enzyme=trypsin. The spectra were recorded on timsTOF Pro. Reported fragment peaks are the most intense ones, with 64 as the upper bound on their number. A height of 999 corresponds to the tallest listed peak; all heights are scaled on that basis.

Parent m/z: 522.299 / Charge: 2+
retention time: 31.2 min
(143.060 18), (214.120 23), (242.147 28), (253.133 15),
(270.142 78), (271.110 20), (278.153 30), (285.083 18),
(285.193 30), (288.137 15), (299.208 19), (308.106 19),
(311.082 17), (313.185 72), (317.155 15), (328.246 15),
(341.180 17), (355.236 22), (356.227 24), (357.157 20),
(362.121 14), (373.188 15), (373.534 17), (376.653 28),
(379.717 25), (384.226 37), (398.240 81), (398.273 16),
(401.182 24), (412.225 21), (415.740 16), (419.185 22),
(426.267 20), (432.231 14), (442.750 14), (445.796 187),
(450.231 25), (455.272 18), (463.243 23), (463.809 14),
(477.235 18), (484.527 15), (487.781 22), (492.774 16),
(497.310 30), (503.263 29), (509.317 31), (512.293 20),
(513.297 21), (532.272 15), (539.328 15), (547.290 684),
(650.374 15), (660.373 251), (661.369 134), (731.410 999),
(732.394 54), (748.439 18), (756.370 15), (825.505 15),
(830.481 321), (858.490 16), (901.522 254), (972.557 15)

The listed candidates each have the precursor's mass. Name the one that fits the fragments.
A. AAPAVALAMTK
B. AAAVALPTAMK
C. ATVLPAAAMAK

AAAVALPTAMK, labeled B. How many b and y ions does each candidate match? 3 for A, 13 for B and 1 for C.

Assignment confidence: almost certain
Peak assignments: 278.153 -> y2; 450.231 -> y4; 547.290 -> y5; 660.373 -> y6; 731.410 -> y7; 830.481 -> y8; 415.740 -> y8^2; 901.522 -> y9; 972.557 -> y10; 214.120 -> b3; 313.185 -> b4; 384.226 -> b5; 497.310 -> b6; 432.231 -> y4-18; 442.750 -> y9-17^2; 748.439 -> b9-18; 285.193 -> a4; 356.227 -> a5; 513.297 -> parent-18^2; 242.147 -> internal AAV; 355.236 -> internal AVAL; 401.182 -> internal PTAM